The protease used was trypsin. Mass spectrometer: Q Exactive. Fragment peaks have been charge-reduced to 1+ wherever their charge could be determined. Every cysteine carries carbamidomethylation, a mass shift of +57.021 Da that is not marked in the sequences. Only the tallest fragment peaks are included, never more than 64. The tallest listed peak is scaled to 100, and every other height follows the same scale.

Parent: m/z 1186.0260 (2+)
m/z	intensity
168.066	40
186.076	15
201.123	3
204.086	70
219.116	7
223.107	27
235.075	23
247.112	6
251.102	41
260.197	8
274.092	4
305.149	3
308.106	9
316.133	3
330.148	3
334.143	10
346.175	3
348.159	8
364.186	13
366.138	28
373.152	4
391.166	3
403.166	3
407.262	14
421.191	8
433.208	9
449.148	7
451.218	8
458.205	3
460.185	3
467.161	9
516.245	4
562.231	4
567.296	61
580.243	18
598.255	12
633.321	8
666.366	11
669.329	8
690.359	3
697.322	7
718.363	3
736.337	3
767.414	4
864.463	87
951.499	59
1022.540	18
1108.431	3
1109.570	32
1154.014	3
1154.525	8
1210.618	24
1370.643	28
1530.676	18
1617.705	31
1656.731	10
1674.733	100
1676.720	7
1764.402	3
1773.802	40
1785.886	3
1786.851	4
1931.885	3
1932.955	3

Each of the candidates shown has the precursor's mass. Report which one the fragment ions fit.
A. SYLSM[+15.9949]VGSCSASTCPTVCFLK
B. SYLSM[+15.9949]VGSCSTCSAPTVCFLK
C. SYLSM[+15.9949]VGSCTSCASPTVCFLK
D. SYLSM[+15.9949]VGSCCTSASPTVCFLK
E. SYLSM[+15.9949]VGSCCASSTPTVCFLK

(D)
b and y ions matched in the spectrum: 16 for A, 17 for B, 18 for C, 20 for D and 17 for E.

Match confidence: 0.99
Fragment assignments:
m/z 201.123: int. LS
m/z 219.116: int. M[+15.9949]V-CO
m/z 223.107: a2
m/z 235.075: int. SM[+15.9949]
m/z 247.112: int. M[+15.9949]V
m/z 251.102: b2
m/z 260.197: y2
m/z 308.106: int. CF
m/z 316.133: int. SM[+15.9949]V-H2O
m/z 330.148: int. LSM[+15.9949]-H2O
m/z 334.143: int. SM[+15.9949]V
m/z 346.175: b3-H2O
m/z 348.159: int. LSM[+15.9949]
m/z 364.186: b3
m/z 391.166: int. SM[+15.9949]VG
m/z 407.262: y3
m/z 421.191: int. CFL
m/z 433.208: b4-H2O
m/z 451.218: b4
m/z 458.205: int. PTVC
m/z 567.296: y4
m/z 580.243: b5-H2O
m/z 598.255: b5
m/z 633.321: b6-CH4SO
m/z 666.366: y5
m/z 669.329: a6
m/z 697.322: b6
m/z 718.363: int. PTVCFL
m/z 736.337: b7-H2O
m/z 767.414: y6
m/z 864.463: y7
m/z 951.499: y8
m/z 1022.540: y9
m/z 1109.570: y10
m/z 1210.618: y11
m/z 1370.643: y12
m/z 1530.676: y13
m/z 1617.705: y14
m/z 1656.731: y15-H2O
m/z 1674.733: y15
m/z 1773.802: y16